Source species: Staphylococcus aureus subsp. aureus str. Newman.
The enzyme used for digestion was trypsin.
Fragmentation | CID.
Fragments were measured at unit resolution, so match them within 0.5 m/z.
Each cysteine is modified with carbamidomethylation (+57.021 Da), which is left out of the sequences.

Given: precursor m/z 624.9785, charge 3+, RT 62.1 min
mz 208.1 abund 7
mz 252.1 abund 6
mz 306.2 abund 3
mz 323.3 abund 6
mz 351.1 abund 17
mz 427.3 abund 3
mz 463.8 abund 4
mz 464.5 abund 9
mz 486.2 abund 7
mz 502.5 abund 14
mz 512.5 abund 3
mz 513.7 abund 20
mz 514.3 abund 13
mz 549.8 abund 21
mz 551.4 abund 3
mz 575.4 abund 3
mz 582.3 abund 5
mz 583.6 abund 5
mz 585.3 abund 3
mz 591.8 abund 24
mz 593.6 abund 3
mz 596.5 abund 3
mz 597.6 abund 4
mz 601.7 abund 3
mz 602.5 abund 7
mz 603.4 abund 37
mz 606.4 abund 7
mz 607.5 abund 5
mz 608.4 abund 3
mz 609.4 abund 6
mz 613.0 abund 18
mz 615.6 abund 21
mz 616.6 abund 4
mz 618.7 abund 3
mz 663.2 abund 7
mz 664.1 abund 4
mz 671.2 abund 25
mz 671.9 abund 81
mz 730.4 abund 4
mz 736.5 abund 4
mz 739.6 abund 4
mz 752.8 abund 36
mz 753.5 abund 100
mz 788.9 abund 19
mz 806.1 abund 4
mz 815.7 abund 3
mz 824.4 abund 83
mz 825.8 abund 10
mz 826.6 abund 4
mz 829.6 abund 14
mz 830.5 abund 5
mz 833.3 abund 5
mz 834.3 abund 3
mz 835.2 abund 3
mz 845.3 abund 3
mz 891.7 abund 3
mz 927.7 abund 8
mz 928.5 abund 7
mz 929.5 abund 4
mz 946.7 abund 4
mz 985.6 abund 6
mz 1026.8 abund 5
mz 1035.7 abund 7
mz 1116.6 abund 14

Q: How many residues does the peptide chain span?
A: Number of residues: 17.

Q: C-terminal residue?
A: The residue is arginine (R).

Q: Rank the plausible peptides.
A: {"QPAAYCGVVGMK[Label:13C(6)15N(2)]PTYGR[Label:13C(6)15N(4)]": "very high, 99%"}

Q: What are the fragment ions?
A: 603.4 [y5+]; 739.6 [y6+ +K[Label:13C(6)15N(2)]]; 927.7 [y8+ +GM]; 464.5 [y8++]; 513.7 [y9++ +V]; 591.8 [y11++ +GV]; 671.9 [y12++ +C]; 753.5 [y13++ +Y]; 788.9 [y14++ +A]; 824.4 [y15++ +A]; 502.5 [b10++]; 585.3 [y5-H2O+]; 208.1 [b2-H2O+]; 351.1 [b4-NH3+]; 1116.6 [b11-H2O+]

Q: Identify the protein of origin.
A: Glutamyl-tRNA(Gln) amidotransferase subunit A (gatA, A6QIC8), residues 181 to 197.

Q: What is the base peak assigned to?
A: m/z 753.5 represents y13++, namely the last 13 residues (YCGVVGMKPTYGR), charge 2+.

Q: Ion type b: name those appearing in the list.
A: b10.